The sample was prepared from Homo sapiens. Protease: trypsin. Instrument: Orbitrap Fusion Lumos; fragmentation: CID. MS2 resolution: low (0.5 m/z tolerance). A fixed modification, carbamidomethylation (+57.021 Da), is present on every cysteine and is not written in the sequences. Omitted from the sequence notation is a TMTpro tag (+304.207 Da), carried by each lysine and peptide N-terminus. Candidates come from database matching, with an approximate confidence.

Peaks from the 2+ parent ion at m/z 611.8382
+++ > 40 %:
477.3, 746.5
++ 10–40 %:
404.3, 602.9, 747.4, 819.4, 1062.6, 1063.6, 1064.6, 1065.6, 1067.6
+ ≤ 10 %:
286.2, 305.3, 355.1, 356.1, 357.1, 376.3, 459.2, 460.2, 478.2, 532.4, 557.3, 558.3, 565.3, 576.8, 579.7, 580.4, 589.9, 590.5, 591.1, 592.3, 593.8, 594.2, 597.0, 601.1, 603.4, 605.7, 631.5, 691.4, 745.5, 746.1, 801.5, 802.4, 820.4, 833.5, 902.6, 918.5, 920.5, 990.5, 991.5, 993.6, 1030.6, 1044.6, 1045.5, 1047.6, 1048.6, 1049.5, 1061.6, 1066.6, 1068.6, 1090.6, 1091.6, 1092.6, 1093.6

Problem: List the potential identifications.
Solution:
  VQVDSSQR, 99%

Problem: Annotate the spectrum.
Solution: a(1) (376.3); b(1) (404.3); y(4) (477.3); y(4) iso1 (478.2); b(2) (532.4); y(5) (592.3); parent-H2O++ (602.9); a(3) (603.4); b(3) (631.5); y(6) (691.4); b(4) (746.5); b(4) iso1 (747.4); y(7) (819.4); y(7) iso1 (820.4); b(5) (833.5); b(6) (920.5); b(7) (1048.6); b(7) iso1 (1049.5)

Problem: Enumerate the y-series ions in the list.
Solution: y4, y5, y6 and y7.

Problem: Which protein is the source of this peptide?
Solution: Cysteine-rich motor neuron 1 protein (CRIM1, Q9NZV1), residues 997 to 1004.